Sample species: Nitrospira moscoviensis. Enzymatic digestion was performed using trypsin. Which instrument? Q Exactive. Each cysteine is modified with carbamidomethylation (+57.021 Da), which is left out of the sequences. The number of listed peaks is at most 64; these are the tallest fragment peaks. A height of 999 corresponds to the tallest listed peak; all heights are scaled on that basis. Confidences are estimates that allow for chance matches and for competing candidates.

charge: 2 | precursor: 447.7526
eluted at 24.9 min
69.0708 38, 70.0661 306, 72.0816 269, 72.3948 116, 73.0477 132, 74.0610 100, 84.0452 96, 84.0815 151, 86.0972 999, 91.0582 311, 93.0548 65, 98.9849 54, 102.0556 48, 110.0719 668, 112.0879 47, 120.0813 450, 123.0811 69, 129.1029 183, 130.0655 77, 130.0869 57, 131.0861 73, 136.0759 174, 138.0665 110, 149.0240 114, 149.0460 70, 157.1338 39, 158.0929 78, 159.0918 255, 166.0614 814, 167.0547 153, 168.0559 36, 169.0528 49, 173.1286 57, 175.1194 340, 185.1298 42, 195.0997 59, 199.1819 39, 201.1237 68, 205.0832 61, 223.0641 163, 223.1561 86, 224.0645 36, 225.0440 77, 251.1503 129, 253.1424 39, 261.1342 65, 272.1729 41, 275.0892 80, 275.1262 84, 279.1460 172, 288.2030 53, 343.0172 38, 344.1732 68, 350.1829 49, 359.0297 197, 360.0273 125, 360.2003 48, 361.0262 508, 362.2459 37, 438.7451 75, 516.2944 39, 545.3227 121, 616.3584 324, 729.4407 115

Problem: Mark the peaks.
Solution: 86.0972 immonium L/I | 110.0719 immonium H | 112.0879 immonium R-NH3 | 138.0665 a1 | 157.1338 int LA-CO | 158.0929 y1-NH3 | 159.0918 immonium W | 166.0614 b1 | 175.1194 y1 | 185.1298 int LA | 251.1503 a2 | 261.1342 b2-H2O | 279.1460 b2 | 344.1732 y2-NH3 | 350.1829 b3 | 438.7451 p-H2O 2+ | 516.2944 b5-H2O | 545.3227 y4 | 616.3584 y5 | 729.4407 y6

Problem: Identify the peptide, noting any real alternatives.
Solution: (+27.99)-HLAALWR (90%)

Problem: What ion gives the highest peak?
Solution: Identity of m/z 86.0972: immonium L/I - the immonium ion of leucine or isoleucine.

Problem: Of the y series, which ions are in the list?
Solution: y1, y4, y5 and y6.

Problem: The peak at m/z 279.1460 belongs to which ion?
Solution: m/z 279.1460 is due to b2, that is, the first 2 residues (HL), charge 1+.